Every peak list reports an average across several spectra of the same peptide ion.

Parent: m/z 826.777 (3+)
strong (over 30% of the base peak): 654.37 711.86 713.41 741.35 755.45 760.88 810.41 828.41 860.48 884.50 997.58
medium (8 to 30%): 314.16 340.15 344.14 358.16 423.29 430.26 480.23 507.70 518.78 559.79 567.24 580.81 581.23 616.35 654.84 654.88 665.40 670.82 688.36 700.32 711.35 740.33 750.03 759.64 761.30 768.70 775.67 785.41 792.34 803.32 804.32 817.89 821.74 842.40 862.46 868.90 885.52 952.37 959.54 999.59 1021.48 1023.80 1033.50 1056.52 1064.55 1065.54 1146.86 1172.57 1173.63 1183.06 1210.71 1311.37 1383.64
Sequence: AIALEC(cam)GILDDPNVLEPVIIEGK
Confidence: 0.90
Runners-up: none close
Intensity explained: 25%
Ion assignments: 314.16 -> int. ALE, 344.14 -> int. LDD, 423.29 -> int. PVII, 654.37 -> y12++, 654.88 -> y12++ 13C, 755.45 -> y7, 760.88 -> y14-NH3++, 810.41 -> b8-H2O, 828.41 -> b8, 884.50 -> y8, 997.58 -> y9, 1056.52 -> b10

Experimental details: Sample organism: Zea mays. The peptide ions were fragmented by CID.